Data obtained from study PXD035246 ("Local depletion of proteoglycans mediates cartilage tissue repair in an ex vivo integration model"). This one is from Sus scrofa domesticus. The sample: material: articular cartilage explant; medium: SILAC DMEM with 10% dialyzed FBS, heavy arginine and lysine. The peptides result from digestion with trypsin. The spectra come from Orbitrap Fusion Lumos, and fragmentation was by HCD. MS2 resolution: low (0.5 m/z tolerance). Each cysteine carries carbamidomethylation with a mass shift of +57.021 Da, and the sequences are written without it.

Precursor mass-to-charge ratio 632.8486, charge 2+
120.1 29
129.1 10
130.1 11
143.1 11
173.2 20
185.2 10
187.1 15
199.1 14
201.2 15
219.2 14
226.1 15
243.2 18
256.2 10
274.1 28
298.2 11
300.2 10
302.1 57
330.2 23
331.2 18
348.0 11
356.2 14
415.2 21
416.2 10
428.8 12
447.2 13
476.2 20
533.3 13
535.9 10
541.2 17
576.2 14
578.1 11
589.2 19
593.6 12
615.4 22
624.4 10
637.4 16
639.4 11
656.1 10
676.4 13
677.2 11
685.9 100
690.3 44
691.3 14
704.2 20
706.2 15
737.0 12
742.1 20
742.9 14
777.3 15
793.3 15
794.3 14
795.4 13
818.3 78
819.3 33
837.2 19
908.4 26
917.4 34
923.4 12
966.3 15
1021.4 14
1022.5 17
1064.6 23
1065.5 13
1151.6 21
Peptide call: LSFVNDLTVTR, 99%
Elemental formula: C56H93N15O18
Mass error: +0.3 ppm
Intensity explained: 30%
Bonds covered: 7 of 10
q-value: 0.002
Peak assignments: F immonium = 120.1, b3-H2O = 330.2, b3 = 348.0, b4 = 447.2, y4 = 476.2, a5 or y9++ = 533.3, y10++ = 576.2, y5 = 589.2, y6 = 704.2, y7 = 818.3, y7 13C = 819.3, y8 = 917.4, y9 = 1064.6, y9 13C = 1065.5, y10 = 1151.6